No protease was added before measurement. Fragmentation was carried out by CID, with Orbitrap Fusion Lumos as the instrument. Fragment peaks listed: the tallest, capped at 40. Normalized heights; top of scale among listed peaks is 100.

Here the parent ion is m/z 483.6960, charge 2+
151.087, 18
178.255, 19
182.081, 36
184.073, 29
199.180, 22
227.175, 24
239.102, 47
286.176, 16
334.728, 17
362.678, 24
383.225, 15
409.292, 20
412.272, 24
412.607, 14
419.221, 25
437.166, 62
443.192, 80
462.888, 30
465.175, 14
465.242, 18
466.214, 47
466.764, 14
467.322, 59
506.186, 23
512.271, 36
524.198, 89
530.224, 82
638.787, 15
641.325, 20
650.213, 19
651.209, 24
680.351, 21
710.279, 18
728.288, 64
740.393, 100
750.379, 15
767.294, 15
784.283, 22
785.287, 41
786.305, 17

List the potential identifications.
YSDASGFGY
Confidence in the match: almost certain, 98%

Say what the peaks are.
182.081 (y1), 239.102 (y2), 443.192 (y4), 530.224 (y5), 437.166 (b4), 524.198 (b5), 728.288 (b7), 506.186 (b5-H2O), 710.279 (b7-H2O), 767.294 (b8-H2O)

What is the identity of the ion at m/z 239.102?
The annotation at m/z 239.102 is y2, which stands for the last 2 residues (GY), charge 1+.

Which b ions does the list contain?
b4, b5 and b7.